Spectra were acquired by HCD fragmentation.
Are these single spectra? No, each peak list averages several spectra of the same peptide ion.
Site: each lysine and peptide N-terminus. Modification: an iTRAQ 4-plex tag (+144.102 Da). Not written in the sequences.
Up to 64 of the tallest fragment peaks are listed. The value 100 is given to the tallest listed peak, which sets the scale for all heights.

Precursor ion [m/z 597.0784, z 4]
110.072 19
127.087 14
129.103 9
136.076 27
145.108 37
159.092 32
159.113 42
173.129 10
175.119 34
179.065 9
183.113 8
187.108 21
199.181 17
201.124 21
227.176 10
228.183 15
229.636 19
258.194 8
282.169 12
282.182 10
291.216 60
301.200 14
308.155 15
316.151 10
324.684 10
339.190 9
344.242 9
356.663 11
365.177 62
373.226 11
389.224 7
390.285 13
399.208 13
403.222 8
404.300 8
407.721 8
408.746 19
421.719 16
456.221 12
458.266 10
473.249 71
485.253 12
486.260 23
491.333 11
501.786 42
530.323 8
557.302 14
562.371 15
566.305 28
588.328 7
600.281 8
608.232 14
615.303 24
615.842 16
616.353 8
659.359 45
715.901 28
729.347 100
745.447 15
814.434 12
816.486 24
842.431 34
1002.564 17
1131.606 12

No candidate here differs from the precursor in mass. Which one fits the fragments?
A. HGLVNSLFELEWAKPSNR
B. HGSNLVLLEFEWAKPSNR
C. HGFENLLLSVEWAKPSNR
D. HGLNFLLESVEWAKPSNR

It is C, HGFENLLLSVEWAKPSNR. Counting the matched b and y ions gives 12 for A, 12 for B, 22 for C and 14 for D.

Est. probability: 99%
Explained peaks: {"b5": 729.347, "y4": 473.249, "b5++": 365.177, "y10++": 659.359, "y7++": 501.786, "int. SV-CO": 159.113, "cleaved tag": 145.108, "b6": 842.431, "y1": 175.119, "Imm-W": 159.092, "y8++": 566.305, "y11++": 715.901, "y6": 816.486, "b4": 615.303, "b3": 486.260, "int. LS": 201.124, "int. SV": 187.108, "Imm-H": 110.072, "y6++": 408.746, "int. LL-CO": 199.181, "y7": 1002.564, "b6++": 421.719, "y9++": 615.842, "b4++": 308.155, "y5": 745.447, "y8-H2O++": 557.302, "y4-NH3": 456.221, "y8": 1131.606, "b1": 282.169, "a6": 814.434, "y5++": 373.226, "b5-NH3++": 356.663, "a3": 458.266, "int. LS-CO": 173.129, "int. LL": 227.176, "int. SVE": 316.151, "int. AK": 344.242, "b2": 339.190, "int. WAK": 530.323, "y9++ 13C": 616.353, "int. LS-H2O": 183.113}